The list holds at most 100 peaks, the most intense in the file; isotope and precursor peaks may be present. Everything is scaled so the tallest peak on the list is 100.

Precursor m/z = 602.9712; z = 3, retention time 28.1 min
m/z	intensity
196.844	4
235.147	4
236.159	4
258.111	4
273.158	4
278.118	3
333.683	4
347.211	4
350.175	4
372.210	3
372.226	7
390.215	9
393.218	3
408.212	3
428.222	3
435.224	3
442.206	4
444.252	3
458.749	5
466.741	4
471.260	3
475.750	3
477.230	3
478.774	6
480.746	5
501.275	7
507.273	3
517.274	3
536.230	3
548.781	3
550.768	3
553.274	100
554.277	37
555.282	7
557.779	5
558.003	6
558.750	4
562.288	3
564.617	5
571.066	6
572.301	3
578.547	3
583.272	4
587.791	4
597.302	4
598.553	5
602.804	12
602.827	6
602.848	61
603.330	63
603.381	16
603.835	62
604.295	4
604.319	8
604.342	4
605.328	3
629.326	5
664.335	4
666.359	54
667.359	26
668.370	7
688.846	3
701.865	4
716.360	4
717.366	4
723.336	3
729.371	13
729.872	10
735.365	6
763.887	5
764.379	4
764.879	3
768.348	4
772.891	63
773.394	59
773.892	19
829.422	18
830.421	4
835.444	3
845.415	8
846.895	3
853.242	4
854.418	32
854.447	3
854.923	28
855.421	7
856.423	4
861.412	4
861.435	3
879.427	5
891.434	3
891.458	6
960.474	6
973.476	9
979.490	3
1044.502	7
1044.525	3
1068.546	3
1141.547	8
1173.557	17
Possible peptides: {"VYSGKVEAGSYIYNTR": "confident"}
Modified residues: none
Elemental formula: C81H123N21O26
Calculated monoisotopic mass: 1805.8948 Da
Error: -1.7 ppm
Intensity explained: 57%
Bonds covered: 11 of 15
Neutral mass: 1805.892 Da
Residues the ladder does not order: G4-V6, N14-R16
Ions assigned:
y(3) 390.215
y(4) 553.274
y(5) 666.359
y(5)++ 333.683
y(6) 829.422
y(8) 973.476
y(9) 1044.502
y(10) 1173.557
y(13)++ 729.371
y(14)++ 772.891
y(15)++ 854.418
b(3) 350.175
b(9) 891.458
b(11) 1141.547
y(14)-H2O++ 763.887
y(14)-NH3++ 764.379
y(15)-H2O++ 845.415
b(5)-H2O 517.274
b(10)-H2O 960.474
b(10)-H2O++ 480.746
a(2) 235.147
precursor-NH3+++ 597.302
internal-EAG 258.111
internal-SGK 273.158
internal-SGKV 372.226
y(4) iso1 554.277
y(4) iso2 555.282
y(5) iso1 667.359
y(13)++ iso1 729.872
y(14)-NH3++ iso1 764.879
y(14)++ iso1 773.394
y(14)++ iso2 773.892
y(6) iso1 830.421
y(15)++ iso1 854.923
y(15)++ iso2 855.421

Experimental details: Digestion was done with trypsin. The instrument used was timsTOF Pro.